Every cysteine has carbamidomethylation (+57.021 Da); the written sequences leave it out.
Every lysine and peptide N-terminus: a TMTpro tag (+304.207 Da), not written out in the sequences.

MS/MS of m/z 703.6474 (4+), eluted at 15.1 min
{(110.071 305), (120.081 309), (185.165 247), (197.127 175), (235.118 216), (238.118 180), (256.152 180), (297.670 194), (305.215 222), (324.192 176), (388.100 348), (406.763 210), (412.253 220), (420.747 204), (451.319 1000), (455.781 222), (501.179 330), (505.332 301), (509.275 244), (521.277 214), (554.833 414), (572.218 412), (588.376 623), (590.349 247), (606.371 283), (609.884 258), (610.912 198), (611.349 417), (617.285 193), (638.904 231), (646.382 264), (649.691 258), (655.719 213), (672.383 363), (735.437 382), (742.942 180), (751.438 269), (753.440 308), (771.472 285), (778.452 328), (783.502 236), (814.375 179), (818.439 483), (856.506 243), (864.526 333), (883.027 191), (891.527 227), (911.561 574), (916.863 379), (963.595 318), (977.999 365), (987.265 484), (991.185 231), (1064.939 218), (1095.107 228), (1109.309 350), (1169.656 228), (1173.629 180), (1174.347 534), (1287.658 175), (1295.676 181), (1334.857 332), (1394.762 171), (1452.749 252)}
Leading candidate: SITFLCGDAGPLAVAAVLYHK (good, 90%)
Modified residues: only the fixed ones
Elemental formula: C117[13C]14H209N27[15N]4O34S
Mass error: -1.6 ppm
Matched intensity: 26%
Bond coverage: 8 of 20
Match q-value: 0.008
From protein: Glutathione S-transferase LANCL1 (LANCL1, O43813)
Position in protein: 103-123
Organism: Homo sapiens
Stretches of unproven order: S1-I2, L5-A16
Peak identities: 110.071 is imm. H; 120.081 is imm. F; 305.215 is intact tag; 451.319 is y1; 505.332 is b2; 588.376 is y2; 606.371 is b3; 735.437 is b4-18; 751.438 is y3; 753.440 is b4; 864.526 is y4; 963.595 is y5; 1095.107 is y18-17^2+

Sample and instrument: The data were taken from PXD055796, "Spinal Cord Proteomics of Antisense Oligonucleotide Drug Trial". Sampled organism(s): Homo sapiens. Sample details: run type: fraction series; material: spinal cord tissue; extract: high-pH reversed-phase peptide fraction; fraction: 43. Enzymatic digestion was performed using trypsin. Precursors were fragmented using HCD; instrument: Orbitrap Astral.